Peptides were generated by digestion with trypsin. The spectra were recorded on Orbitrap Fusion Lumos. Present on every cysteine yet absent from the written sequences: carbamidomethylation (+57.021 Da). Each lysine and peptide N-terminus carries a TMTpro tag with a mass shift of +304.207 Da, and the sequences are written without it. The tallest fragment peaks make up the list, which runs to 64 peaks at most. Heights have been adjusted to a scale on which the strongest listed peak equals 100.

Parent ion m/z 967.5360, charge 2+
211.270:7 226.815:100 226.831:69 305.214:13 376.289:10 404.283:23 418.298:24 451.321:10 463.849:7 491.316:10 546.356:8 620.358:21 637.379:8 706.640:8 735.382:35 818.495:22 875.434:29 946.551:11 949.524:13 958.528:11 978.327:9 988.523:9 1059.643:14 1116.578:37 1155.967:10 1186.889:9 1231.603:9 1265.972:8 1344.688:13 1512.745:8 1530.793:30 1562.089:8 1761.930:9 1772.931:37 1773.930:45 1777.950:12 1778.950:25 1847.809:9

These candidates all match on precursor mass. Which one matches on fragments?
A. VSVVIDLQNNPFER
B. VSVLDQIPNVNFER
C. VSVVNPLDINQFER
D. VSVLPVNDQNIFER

B, i.e. VSVLDQIPNVNFER. For the b and y ions, the match counts are 4 for A, 11 for B, 4 for C and 5 for D.

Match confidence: 0.99
Annotation: {"y9": 1116.578, "y13": 1530.793, "y7": 875.434, "b1": 404.283, "b5": 818.495, "b7": 1059.643, "whole tag": 305.214, "y11": 1344.688, "p-H2O++": 958.528, "b6": 946.551, "b2": 491.316, "a1": 376.289, "y10": 1231.603, "y8": 988.523}